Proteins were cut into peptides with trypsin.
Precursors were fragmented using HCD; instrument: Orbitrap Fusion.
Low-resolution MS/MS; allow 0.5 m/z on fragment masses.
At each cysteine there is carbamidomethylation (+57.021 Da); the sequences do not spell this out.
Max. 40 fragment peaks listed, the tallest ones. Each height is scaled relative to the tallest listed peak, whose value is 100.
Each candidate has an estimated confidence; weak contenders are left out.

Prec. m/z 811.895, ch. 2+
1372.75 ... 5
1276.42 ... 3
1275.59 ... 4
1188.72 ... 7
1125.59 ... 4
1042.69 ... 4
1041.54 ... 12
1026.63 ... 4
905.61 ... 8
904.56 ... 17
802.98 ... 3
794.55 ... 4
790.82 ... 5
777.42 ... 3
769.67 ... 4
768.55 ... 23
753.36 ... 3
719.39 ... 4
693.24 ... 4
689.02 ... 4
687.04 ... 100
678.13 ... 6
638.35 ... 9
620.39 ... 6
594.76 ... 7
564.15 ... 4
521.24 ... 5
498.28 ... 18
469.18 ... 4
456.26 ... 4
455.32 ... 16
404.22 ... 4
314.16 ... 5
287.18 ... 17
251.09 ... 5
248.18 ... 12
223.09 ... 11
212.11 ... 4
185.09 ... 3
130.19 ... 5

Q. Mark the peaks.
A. y2 +TK at 248.18, y4 +GV at 404.22, y6 +SE at 620.39, y9 +GQV at 904.56, y10 +H at 1041.54, y10^2 at 521.24, y11 +F at 1188.72, y12 +S at 1275.59, y12^2 at 638.35, y13 +P at 1372.75, y13^2 at 687.04, y14^2 +Y at 768.55, b2 +SY at 251.09, y1-NH3 at 130.19, a2 at 223.09, precursor-H2O^2 at 802.98, y9 M+1 at 905.61, y10 M+1 at 1042.69, y12 M+1 at 1276.42

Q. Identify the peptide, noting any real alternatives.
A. SYPSFHGQVSEGVTK
Probability: 0.99

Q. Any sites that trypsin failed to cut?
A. None.